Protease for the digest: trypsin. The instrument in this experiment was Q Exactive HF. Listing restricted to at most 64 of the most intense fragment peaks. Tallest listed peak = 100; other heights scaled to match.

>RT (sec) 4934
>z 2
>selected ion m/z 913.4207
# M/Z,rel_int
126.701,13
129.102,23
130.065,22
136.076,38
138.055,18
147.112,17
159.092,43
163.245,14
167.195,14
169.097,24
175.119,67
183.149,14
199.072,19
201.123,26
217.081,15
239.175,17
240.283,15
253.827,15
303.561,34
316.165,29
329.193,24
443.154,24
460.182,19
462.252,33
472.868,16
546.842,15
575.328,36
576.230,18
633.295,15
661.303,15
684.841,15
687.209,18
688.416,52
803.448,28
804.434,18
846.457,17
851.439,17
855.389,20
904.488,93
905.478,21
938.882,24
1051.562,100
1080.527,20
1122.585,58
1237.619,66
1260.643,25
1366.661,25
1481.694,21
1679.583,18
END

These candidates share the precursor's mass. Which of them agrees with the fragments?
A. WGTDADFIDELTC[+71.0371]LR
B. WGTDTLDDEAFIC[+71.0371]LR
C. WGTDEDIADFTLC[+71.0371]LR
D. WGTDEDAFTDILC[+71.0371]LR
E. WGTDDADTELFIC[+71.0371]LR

D

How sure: very strong
Fragment annotation: y1 = 175.119 | y3 = 462.252 | y4 = 575.328 | y5 = 688.416 | y6 = 803.448 | y7 = 904.488 | y8 = 1051.562 | y9 = 1122.585 | y10 = 1237.619 | y11 = 1366.661 | y12 = 1481.694 | b4 = 460.182 | internal-TD-H2O = 199.072 | internal-TD = 217.081 | imm W = 159.092